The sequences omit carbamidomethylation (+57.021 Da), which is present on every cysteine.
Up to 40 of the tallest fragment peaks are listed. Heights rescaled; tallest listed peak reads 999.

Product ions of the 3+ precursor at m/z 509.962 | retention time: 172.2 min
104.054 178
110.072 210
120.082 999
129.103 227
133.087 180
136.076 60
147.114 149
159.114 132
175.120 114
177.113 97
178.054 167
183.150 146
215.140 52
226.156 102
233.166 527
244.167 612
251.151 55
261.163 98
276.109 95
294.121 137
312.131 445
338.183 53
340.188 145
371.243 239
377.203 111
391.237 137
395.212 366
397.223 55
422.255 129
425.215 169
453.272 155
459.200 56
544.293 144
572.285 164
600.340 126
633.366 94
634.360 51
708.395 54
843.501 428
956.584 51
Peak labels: y1 +K 147.11, y2 +P 244.17, y3 +F 391.24, y5 +Q[+0.9840]L 633.37, y7 +PI 843.50, y7(2+) 422.26, y8 +L 956.58, y11(2+) +SSH 634.36, b2 +LF 261.16, b5 +SSH 572.29, y1-H2O 129.10, y2-H2O 226.16, a2 233.17, a5 544.29, int(HL) 251.15, int(SSH-H2O) 294.12, int(SSH) 312.13, int(SHL) 338.18, int(PIQ[+0.9840]) 340.19, int(SSHL) 425.22, int(LPIQ[+0.9840]) 453.27, int(FSSH) 459.20, int(PIQ[+0.9840]LF) 600.34, immonium H 110.07, immonium F 120.08
Proposed sequence: LFSSHLPIQ[+0.9840]LFPK
Estimated probability: 0.99
Theoretical neutral mass: 1526.8497 Da | Source protein: Sulfotransferase 2A1 (SULT2A1, Q06520) | Position in protein: 95-107 | Taxon: Homo sapiens | Measured neutral mass: 1526.864 Da

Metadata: Sample: Homo sapiens. Sample details: method: Q Exactive, LC-MS/MS. Digestion was done with trypsin. Peptide fragmentation: HCD.